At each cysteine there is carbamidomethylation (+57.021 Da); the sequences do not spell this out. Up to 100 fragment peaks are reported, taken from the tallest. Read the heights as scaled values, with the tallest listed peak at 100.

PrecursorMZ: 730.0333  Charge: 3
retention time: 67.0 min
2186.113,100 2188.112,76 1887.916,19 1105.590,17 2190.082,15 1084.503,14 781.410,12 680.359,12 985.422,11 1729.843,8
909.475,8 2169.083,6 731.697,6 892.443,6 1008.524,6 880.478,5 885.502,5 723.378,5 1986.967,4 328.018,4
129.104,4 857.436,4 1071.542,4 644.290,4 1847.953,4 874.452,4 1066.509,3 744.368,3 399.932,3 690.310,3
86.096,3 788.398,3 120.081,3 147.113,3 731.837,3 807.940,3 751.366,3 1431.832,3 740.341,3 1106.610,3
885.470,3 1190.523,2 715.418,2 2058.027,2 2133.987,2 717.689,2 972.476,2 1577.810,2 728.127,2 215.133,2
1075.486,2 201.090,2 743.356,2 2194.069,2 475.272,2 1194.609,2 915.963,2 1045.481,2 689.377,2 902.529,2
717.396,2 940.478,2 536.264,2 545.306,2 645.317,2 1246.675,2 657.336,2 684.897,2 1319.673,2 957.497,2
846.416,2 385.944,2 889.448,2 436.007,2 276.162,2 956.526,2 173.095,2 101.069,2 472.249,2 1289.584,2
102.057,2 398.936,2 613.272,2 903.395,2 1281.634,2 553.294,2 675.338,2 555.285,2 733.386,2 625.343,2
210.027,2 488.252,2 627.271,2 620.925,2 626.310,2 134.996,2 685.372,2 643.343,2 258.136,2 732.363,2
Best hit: [-17.0265]-QMVNGVEKDVPVQTFKEEK (prob. 0.90)
Calculated monoisotopic mass: 2187.0882 Da
Error: -4.6 ppm
Matched intensity: 13%
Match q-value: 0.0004
Protein: Protein translocase subunit SecD (secD, C3K1N2)
Position in protein: 381-399
Marked peaks: y9+ = 1105.590, y6+ = 781.410, y5+ = 680.359, y7+ = 909.475, b16++ = 892.443, y8+ = 1008.524, immonium F = 120.081, y1+ = 147.113, y11+ = 1319.673, y9++ = 553.294

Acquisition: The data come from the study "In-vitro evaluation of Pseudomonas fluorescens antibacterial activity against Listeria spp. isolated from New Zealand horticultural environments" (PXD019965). The sample was taken from Pseudomonas fluorescens. Recorded for this sample: material: cells; medium: BHI broth; time: 24 h growth; extract: whole-cell lysate, tryptic digest. Cleaved with trypsin. The measurements were made on TripleTOF 6600.